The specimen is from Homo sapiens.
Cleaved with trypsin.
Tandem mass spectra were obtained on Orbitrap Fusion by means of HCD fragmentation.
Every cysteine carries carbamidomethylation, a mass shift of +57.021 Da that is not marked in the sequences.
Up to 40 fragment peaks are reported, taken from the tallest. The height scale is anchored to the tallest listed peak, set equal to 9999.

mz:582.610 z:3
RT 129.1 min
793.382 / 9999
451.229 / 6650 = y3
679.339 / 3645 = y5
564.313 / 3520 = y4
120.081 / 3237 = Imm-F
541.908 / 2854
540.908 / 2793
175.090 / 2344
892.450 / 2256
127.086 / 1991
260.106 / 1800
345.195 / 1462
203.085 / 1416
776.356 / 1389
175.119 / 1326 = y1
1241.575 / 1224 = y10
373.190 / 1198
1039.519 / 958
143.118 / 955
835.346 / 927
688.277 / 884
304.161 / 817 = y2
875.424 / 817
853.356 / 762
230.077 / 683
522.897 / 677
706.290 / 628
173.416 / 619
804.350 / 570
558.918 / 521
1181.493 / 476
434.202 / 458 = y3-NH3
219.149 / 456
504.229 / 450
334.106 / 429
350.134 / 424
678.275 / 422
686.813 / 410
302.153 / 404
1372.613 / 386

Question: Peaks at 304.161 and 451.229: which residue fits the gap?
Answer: Observed difference: 147.068. Matching residue: phenylalanine (F). Residue mass: 147.068.

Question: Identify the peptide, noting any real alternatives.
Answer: FDIEMSMRGDIFER
Conf.: fairly high

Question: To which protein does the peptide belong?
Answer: Neurolysin, mitochondrial (NLN, Q9BYT8), residues 132 to 145.